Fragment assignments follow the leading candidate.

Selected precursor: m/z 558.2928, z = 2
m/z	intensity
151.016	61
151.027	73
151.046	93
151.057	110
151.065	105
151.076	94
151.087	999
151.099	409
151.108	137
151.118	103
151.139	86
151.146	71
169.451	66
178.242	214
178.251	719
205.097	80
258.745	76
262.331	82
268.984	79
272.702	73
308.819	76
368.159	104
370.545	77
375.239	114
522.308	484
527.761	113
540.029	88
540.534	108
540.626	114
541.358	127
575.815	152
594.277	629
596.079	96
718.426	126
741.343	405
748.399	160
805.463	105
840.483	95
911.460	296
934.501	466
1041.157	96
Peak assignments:
y5: 594.277
y6: 741.343
b3: 375.239
b4: 522.308
b6: 718.426
b7: 805.463
b8: 934.501
ID: KVFFPVSEY
Reliability: 0.99
Formula: C56H78N10O14 | Theoretical neutral mass: 1114.5699 Da | Share of listed intensity explained: 30% | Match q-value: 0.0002 | From protein: Glycoprotein integral membrane protein 1 (GINM1, Q9NU53) | Position in protein: 285-293 | Organism: Homo sapiens

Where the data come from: This one is from Homo sapiens. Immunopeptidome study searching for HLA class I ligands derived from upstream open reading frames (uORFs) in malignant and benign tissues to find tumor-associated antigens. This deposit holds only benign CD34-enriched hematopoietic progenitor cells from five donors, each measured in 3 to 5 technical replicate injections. Experimental condition: material: CD34-enriched hematopoietic progenitor cells from mobilized blood; clinical group: benign (no hematological malignancy); extract: HLA class I peptides (W6/32 immunoaffinity); method: nano-LC-MS/MS, Orbitrap Fusion Lumos, CID, positive. No protease digestion was performed before the peptides were measured. Peptides were fragmented with CID.